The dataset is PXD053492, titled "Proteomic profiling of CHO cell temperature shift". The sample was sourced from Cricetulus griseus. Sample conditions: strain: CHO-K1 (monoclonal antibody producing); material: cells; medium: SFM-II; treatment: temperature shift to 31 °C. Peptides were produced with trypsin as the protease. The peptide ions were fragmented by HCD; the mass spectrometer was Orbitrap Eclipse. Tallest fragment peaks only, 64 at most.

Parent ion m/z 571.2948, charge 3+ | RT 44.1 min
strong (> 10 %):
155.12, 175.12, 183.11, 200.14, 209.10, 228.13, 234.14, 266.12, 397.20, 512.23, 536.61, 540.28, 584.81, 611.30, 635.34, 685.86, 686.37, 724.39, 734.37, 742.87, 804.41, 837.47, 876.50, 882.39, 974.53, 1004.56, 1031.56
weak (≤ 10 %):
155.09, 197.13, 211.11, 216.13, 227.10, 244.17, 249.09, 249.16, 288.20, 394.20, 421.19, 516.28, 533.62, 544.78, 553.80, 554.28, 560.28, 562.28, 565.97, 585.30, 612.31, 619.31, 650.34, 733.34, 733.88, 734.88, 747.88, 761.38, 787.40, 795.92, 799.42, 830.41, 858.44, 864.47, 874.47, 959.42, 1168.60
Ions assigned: 234.14 -> y2, 397.20 -> y3, 512.23 -> y4, 611.30 -> y5, 724.39 -> y6, 837.47 -> y7, 974.53 -> y8, 1031.56 -> y9, 516.28 -> y9++, 1168.60 -> y10, 584.81 -> y10++, 635.34 -> y11++, 685.86 -> y12++, 742.87 -> y13++, 799.42 -> y14++, 228.13 -> b2, 216.13 -> y2-H2O, 733.88 -> y13-H2O++, 734.37 -> y13-NH3++, 211.11 -> b2-NH3, 200.14 -> a2
Rank 1: NLNTTHGHILVDYSK
Probability: 99%
Molecular formula: C75H118N22O24; Calculated monoisotopic mass: 1710.8689 Da; Error: -3.7 ppm; Share of listed intensity explained: 53%; Organism: Cricetulus griseus; Precursor neutral mass: 1710.863 Da